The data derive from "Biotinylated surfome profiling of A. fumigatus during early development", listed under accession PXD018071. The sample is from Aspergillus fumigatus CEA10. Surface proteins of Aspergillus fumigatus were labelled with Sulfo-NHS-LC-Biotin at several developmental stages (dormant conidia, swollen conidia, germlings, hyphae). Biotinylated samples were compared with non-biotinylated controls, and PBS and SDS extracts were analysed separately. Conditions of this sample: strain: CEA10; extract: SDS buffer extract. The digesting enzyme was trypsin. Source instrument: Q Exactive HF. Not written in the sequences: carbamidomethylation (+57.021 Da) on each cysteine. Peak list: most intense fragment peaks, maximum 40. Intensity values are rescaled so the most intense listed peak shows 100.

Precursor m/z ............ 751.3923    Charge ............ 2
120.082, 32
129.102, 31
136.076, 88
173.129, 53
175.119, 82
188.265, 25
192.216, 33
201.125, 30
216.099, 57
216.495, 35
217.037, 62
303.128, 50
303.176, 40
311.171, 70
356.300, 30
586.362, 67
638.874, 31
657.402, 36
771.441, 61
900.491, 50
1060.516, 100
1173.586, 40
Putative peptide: ISQLCENAGLIQR
Probability correct: 99%
PTMs: only the fixed ones; Chemical formula: C62H108N20O21S; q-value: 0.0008; From protein: Clathrin heavy chain (KXV57_001556, A0A8H4I9T1); Species: Aspergillus fumigatus; Stretches of unproven order: I1-S2, G9-I11
Annotated peaks:
1060.516  y9
175.119  y1
311.171  b3-H2O
586.362  y5
771.441  y7
216.099  int(SQ)
173.129  a2
900.491  y8
1173.586  y10
303.176  y2
657.402  y6
201.125  b2